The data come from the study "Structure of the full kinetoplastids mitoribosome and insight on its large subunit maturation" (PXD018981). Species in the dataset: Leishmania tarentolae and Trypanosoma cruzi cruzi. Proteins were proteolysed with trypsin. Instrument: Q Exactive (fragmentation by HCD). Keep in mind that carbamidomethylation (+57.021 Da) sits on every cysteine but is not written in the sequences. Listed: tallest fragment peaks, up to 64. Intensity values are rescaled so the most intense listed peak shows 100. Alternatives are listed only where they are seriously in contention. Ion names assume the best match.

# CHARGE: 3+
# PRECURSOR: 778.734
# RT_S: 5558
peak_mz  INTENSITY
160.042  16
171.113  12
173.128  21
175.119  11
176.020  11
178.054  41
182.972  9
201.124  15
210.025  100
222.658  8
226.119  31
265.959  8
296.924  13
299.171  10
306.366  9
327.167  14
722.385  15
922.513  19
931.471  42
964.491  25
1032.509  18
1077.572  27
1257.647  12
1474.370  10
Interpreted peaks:
* 931.471 = y8
* 1077.572 = b11
* 964.491 = b10
* 173.128 = a2
* 1032.509 = y9
* 201.124 = b2
* 722.385 = b7
* 327.167 = internal PQT
* 1257.647 = y11
* 175.119 = y1
* 299.171 = internal GQL
Leading candidate: TVEALHAGGQLPQTPTEMQAVR
Est. probability: 90%
Mods: none; Calculated monoisotopic mass: 2333.1798 Da; Share of listed intensity explained: 42%; Bond coverage: 7 of 21; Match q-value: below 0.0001; From protein: Uncharacterized protein (LtaPh_1415400, A0A640KCN8); Residues whose order the peaks leave open: T1-V2, E3-A7, G8-Q10, P12-Q13, P15-V21